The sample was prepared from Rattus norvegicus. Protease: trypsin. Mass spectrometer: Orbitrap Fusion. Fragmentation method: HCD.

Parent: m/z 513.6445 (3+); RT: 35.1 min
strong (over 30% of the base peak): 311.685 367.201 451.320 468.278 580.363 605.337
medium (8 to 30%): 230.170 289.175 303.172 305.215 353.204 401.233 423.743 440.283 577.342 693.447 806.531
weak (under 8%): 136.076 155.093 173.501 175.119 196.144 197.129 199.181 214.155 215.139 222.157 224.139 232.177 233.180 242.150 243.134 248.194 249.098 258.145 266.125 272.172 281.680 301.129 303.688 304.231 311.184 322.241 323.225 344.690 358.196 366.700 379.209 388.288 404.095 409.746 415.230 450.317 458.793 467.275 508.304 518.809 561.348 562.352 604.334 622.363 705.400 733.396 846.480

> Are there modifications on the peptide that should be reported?
Yes - a TMTpro tag on the N-terminus and a TMTpro tag on K7.

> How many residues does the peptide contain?
Residue count: 7.

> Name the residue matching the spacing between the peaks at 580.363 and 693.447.
Delta = 113.084; match: leucine or isoleucine (L/I) (residue mass 113.084).

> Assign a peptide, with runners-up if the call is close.
[+304.2071]-YHQLLEK[+304.2071], 99%

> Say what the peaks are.
y1 (451.32); y2 (580.36); y3 (693.45); y4 (806.53); b1 (468.28); b2 (605.34); b2(2+) (303.17); b3 (733.40); b3(2+) (367.20); b4 (846.48); b4(2+) (423.74); y2-18 (562.35); y2-18(2+) (281.68); y5-18(2+) (458.79); b3-18(2+) (358.20); b4-17(2+) (415.23); a1 (440.28); a2 (577.34); a3 (705.40); internal QL-28 (214.16); internal LE-28 (215.14); internal QL (242.15); internal LE (243.13); internal HQ (266.13); internal HQL (379.21); immonium Y (136.08); tag ion (305.22)

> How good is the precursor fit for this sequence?
The m/z calculates to 513.6444, so the error is +0.2 ppm.

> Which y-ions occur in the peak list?
y1, y2, y3 and y4.